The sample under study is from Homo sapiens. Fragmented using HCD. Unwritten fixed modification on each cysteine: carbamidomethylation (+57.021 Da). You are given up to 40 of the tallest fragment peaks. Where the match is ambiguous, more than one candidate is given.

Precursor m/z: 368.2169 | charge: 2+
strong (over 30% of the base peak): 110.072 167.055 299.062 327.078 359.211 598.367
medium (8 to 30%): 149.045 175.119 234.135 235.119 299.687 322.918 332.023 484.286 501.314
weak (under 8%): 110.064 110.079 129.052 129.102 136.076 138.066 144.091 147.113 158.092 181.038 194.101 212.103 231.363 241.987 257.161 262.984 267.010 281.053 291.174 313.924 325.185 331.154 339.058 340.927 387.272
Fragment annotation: 110.07 is Imm-H | 158.09 is y1-NH3 | 175.12 is y1 | 212.10 is PN internal | 235.12 is b2 | 257.16 is y2-NH3 | 291.17 is y5-NH3++ | 299.69 is y5++ | 325.19 is PNI internal | 331.15 is b3-H2O | 359.21 is precursor-H2O++ | 387.27 is y3 | 484.29 is y4-NH3 | 501.31 is y4 | 598.37 is y5
Top hit: HPNIVR
Estimated confidence: 65%
Runners-up: HPNLVR, probability 20%
I/L variants: identical fragment masses.
Neutral mass: 734.419 Da